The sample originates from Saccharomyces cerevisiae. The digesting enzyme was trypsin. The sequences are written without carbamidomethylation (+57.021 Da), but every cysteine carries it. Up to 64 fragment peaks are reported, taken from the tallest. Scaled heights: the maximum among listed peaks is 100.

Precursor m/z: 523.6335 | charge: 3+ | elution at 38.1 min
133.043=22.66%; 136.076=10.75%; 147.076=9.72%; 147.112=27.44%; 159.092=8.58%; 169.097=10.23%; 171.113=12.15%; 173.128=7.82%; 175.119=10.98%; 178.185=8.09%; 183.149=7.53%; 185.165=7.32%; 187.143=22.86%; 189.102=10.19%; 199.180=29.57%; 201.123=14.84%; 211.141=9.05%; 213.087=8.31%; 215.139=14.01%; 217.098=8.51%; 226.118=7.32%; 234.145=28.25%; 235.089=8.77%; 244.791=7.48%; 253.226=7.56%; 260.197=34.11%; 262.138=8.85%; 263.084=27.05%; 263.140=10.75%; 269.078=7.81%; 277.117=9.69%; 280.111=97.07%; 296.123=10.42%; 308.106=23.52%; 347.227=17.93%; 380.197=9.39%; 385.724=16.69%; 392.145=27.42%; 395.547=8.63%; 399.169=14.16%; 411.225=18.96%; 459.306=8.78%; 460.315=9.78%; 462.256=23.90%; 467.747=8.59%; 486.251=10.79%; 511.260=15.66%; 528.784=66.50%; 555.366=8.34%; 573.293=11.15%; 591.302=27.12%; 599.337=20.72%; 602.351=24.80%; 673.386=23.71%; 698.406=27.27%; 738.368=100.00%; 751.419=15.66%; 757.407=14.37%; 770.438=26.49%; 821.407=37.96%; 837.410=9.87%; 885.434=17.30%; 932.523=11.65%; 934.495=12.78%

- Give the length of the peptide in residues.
  15 residues in total.

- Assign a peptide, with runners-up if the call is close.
  - KLEDLVTPAGAVDLK, 99%

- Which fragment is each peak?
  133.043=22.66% [n/a]; 136.076=10.75% [n/a]; 147.076=9.72% [n/a]; 147.112=27.44% [y1]; 159.092=8.58% [n/a]; 169.097=10.23% [n/a]; 171.113=12.15% [n/a]; 173.128=7.82% [n/a]; 175.119=10.98% [n/a]; 178.185=8.09% [n/a]; 183.149=7.53% [n/a]; 185.165=7.32% [n/a]; 187.143=22.86% [n/a]; 189.102=10.19% [n/a]; 199.180=29.57% [n/a]; 201.123=14.84% [n/a]; 211.141=9.05% [n/a]; 213.087=8.31% [n/a]; 215.139=14.01% [n/a]; 217.098=8.51% [n/a]; 226.118=7.32% [n/a]; 234.145=28.25% [n/a]; 235.089=8.77% [n/a]; 244.791=7.48% [n/a]; 253.226=7.56% [n/a]; 260.197=34.11% [y2]; 262.138=8.85% [n/a]; 263.084=27.05% [n/a]; 263.140=10.75% [n/a]; 269.078=7.81% [n/a]; 277.117=9.69% [n/a]; 280.111=97.07% [n/a]; 296.123=10.42% [n/a]; 308.106=23.52% [n/a]; 347.227=17.93% [n/a]; 380.197=9.39% [n/a]; 385.724=16.69% [y8^2]; 392.145=27.42% [n/a]; 395.547=8.63% [n/a]; 399.169=14.16% [n/a]; 411.225=18.96% [n/a]; 459.306=8.78% [n/a]; 460.315=9.78% [n/a]; 462.256=23.90% [n/a]; 467.747=8.59% [n/a]; 486.251=10.79% [b4]; 511.260=15.66% [n/a]; 528.784=66.50% [n/a]; 555.366=8.34% [n/a]; 573.293=11.15% [n/a]; 591.302=27.12% [n/a]; 599.337=20.72% [b5]; 602.351=24.80% [y6]; 673.386=23.71% [y7]; 698.406=27.27% [b6]; 738.368=100.00% [n/a]; 751.419=15.66% [n/a]; 757.407=14.37% [n/a]; 770.438=26.49% [y8]; 821.407=37.96% [n/a]; 837.410=9.87% [n/a]; 885.434=17.30% [n/a]; 932.523=11.65% [n/a]; 934.495=12.78% [n/a]

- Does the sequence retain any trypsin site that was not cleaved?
  The peptide has 1, after K1.

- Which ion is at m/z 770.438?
  m/z 770.438 is y8: the last 8 residues (PAGAVDLK), charge 1+.

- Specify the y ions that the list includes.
  y1, y2, y6, y7 and y8.